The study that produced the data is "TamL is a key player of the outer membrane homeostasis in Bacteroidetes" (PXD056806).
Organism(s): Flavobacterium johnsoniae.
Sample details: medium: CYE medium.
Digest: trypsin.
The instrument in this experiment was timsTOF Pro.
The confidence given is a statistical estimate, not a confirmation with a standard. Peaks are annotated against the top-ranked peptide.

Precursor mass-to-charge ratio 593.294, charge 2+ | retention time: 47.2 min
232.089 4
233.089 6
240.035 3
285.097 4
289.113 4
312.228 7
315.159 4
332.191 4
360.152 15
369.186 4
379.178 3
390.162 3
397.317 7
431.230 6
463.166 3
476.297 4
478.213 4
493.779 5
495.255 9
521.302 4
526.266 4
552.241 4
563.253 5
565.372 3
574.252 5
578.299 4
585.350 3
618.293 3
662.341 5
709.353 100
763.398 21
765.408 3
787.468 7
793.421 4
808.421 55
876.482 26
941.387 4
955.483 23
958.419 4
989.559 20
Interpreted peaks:
m/z 332.19: y3 +NAK
m/z 495.26: y4 +Y
m/z 709.35: y6 +DV
m/z 808.42: y7 +V
m/z 955.48: y8 +F
m/z 360.15: b3-H2O
m/z 574.25: b5-H2O
Interpretation: ETFVDVYNAK [0.99]
PTMs: none
Formula: C54H80N12O18
Matched intensity: 52%
Cleavages seen: 5 of 9
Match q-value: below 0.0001
Protein's organism: Flavobacterium johnsoniae
Measured neutral mass: 1184.573 Da